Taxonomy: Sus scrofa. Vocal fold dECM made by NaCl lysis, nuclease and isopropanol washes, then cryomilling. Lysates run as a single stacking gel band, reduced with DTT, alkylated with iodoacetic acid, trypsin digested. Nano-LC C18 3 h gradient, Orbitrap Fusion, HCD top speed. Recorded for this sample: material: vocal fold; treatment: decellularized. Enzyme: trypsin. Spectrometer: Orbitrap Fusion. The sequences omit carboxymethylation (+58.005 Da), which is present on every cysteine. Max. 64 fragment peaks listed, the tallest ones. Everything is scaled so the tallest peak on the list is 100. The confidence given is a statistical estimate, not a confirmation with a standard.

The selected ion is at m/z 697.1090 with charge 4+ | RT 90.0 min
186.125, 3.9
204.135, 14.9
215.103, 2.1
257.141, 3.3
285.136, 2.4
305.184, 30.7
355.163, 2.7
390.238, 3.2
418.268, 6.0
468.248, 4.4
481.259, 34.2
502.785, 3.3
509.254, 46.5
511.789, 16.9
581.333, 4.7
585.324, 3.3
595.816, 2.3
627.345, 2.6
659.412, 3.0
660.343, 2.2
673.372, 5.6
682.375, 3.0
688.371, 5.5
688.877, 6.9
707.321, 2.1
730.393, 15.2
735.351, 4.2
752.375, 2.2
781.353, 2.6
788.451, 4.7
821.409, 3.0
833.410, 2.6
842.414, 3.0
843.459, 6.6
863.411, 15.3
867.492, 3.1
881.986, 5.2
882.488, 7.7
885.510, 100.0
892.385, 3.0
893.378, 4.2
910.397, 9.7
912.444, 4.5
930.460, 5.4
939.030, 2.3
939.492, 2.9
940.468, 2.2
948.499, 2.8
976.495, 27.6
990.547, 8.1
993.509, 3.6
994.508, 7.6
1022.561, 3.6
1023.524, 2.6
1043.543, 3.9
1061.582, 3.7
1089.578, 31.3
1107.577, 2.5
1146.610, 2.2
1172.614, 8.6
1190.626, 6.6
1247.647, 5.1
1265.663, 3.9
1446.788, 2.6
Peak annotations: 204.135 -> y2 +GK; 390.238 -> y4 +SV; 673.372 -> y6 +PW; 730.393 -> y7 +G; 990.547 -> y9 +FL; 1446.788 -> y13; 881.986 -> y16^2 +TSK; 781.353 -> b7; 910.397 -> b8 +E; 186.125 -> y2-18; 1022.561 -> y19-18^2; 892.385 -> b8-18; 893.378 -> b8-17; 882.488 -> y16^2 M+1
Assignment: QHEITDGEITSKPM[Oxidation]VLFLGPWSVGK
Est. probability: 90%
Other possibilities: nothing close
Theoretical neutral mass: 2784.4157 Da; Explained intensity: 16%; Backbone bonds with an ion: 9 of 24; Organism: Sus scrofa; Precursor neutral mass: 2784.407 Da